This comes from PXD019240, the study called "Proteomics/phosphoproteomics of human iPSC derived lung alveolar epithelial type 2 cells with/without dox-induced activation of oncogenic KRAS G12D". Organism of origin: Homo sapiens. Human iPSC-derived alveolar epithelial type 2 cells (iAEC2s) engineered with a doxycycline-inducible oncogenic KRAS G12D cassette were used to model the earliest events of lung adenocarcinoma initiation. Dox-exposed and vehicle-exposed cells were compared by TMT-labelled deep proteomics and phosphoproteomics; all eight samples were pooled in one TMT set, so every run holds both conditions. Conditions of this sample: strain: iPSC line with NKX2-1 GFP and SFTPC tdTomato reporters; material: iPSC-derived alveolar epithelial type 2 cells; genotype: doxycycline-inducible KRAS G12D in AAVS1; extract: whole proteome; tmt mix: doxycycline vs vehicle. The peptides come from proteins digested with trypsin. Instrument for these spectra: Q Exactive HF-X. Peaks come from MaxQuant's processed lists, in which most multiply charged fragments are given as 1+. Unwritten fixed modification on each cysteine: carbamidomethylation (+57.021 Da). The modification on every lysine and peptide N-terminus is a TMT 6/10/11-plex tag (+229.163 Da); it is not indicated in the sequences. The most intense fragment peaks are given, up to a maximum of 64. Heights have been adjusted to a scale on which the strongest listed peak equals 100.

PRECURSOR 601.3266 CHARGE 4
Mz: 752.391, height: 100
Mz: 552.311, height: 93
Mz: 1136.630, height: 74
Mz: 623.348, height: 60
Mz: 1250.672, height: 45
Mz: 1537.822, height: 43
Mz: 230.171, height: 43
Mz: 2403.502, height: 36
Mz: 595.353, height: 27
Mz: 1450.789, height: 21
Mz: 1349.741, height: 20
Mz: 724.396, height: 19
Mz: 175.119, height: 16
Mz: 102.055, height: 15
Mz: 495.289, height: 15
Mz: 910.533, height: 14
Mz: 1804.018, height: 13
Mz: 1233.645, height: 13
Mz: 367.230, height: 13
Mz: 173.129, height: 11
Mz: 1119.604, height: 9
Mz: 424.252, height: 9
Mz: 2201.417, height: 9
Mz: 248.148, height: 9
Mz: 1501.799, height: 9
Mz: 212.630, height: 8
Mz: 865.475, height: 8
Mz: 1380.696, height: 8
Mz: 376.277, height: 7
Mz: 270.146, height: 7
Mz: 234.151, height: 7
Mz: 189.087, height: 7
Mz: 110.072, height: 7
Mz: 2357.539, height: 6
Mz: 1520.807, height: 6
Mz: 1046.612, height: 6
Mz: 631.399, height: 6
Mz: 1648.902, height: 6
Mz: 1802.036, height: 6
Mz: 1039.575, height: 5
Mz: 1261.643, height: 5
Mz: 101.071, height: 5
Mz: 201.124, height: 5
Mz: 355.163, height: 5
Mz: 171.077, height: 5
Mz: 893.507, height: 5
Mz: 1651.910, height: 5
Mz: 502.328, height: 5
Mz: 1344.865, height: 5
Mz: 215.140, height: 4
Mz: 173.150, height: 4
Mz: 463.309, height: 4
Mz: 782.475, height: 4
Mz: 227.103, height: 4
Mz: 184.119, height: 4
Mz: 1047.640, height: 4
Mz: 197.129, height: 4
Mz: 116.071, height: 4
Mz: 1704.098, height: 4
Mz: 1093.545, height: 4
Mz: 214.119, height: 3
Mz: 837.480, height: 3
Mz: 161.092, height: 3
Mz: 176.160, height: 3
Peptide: HGAGAEISTVNPEQYSKR [99%]
Modified residues: only the fixed ones
Monoisotopic mass: 2401.2756 Da
Precursor mass error: +0.7 ppm
Explained intensity: 81%
Bonds covered: 15 of 17
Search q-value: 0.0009
Measured neutral mass: 2401.277 Da
Order not shown by the fragments: Y15-K17
Matched peaks:
mz,ion
101.071,immonium Q
102.055,immonium E
110.072,immonium H
161.092,int. ST-CO
171.077,int. ST-H2O
173.129,int. IS-CO
175.119,y1
184.119,b1++
189.087,int. ST
201.124,int. IS
212.630,b2++
214.119,int. VN
227.103,int. PE
230.171,tag ion
248.148,b3++
355.163,int. PEQ
367.230,b1
424.252,b2
495.289,b3
552.311,b4
595.353,a5
623.348,b5
724.396,a6
752.391,b6
782.475,y4
837.480,a7
865.475,b7
893.507,y5-NH3
910.533,y5
1039.575,y6
1119.604,y7-NH3
1136.630,y7
1233.645,y8-NH3
1250.672,y8
1349.741,y9
1450.789,y10
1520.807,y11-NH3
1537.822,y11